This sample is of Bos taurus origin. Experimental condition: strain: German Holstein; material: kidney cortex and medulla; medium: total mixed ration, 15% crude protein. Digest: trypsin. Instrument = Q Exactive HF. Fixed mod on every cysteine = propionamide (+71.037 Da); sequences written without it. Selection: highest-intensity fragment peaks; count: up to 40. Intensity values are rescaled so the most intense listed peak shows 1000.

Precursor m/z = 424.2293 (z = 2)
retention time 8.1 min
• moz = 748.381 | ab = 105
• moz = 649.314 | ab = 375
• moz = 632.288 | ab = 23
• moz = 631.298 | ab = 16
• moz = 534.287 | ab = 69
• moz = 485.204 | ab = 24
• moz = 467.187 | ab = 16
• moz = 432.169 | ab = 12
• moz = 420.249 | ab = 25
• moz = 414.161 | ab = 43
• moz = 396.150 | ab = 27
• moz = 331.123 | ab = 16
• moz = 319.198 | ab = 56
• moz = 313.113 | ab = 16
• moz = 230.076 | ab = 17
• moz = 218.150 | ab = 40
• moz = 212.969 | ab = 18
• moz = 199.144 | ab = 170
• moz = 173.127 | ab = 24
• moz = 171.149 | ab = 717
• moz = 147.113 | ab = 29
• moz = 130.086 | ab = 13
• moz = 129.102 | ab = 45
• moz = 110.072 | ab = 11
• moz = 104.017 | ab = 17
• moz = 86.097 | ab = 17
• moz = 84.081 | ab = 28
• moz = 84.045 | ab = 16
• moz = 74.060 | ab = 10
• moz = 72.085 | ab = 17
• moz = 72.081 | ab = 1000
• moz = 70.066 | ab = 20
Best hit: VVDNTTAK
Estimated confidence: 0.99
Modified residues: none | Precursor error: -0.8 ppm | Explained intensity: 92% | Bonds covered: 7 of 7
Peak labels:
| m/z | ion |
|---|---|
| 72.08 | immonium V |
| 171.15 | a2 |
| 649.31 | y6 |
| 199.14 | b2 |
| 748.38 | y7 |
| 534.29 | y5 |
| 319.20 | y3 |
| 129.10 | y1-H2O |
| 218.15 | y2 |
| 147.11 | y1 |
| 84.08 | immonium K-NH3 |
| 420.25 | y4 |
| 632.29 | y6-NH3 |
| 230.08 | internal-DN |
| 313.11 | internal-DNT-H2O |
| 631.30 | y6-H2O |
| 331.12 | internal-DNT |
| 130.09 | y1-NH3 |
| 432.17 | internal-DNTT |
| 74.06 | immonium T |